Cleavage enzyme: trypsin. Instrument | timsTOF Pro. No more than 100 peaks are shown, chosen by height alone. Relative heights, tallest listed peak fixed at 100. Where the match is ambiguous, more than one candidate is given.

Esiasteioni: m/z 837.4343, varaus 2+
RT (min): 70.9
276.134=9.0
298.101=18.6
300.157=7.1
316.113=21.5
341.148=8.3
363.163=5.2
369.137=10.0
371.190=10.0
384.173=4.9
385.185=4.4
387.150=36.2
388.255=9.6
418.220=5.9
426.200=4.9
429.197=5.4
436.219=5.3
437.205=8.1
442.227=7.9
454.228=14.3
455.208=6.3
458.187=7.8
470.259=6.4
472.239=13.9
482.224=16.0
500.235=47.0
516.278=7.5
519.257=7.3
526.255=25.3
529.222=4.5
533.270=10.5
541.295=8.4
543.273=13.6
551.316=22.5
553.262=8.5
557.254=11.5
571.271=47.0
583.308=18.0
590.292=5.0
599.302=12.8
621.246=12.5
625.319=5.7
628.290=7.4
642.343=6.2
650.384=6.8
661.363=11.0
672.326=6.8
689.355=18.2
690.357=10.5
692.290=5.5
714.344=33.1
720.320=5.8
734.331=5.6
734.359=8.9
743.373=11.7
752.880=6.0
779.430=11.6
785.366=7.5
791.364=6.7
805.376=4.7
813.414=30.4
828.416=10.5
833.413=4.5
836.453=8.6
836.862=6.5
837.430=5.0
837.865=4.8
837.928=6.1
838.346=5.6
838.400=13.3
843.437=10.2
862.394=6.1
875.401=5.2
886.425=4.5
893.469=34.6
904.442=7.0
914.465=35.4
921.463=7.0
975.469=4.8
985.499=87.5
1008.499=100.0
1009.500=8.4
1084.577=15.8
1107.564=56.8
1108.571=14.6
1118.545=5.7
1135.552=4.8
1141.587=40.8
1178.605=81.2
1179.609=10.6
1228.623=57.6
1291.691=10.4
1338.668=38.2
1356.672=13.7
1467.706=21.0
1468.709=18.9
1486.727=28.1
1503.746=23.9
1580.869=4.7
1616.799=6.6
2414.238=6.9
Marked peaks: y5+ = 583.308, y6+ +M = 714.344, y7+ +V = 813.414, y8+ +T = 914.465, y9+ +A = 985.499, y10+ +V = 1084.577, y11+ +G = 1141.587, y12+ +S = 1228.623, y13+ +Q = 1356.672, y14+ +F = 1503.746, b5+ = 533.270, b6+ +G = 590.292, b7+ +V = 689.355, y13-H2O+ = 1338.668, y14-NH3+ = 1486.727, b7-NH3+ = 672.326, b8-NH3+ = 743.373, b9-H2O+ = 843.437, a7+ = 661.363, parent-H2O++ = 828.416, parent++ = 837.430, internal-FQS = 363.163, b7+ isotope = 690.357, parent++ isotope = 837.928
Candidates, best first: {"AVFQSGVATVMSYSVK": 0.99}
Modifications: none
Calculated monoisotopic mass: 1672.8494 Da
Error: +2.7 ppm
Bonds covered: 10 of 15
Precursor neutral mass: 1672.854 Da
Order not shown by the fragments: A1-V2, S12-K16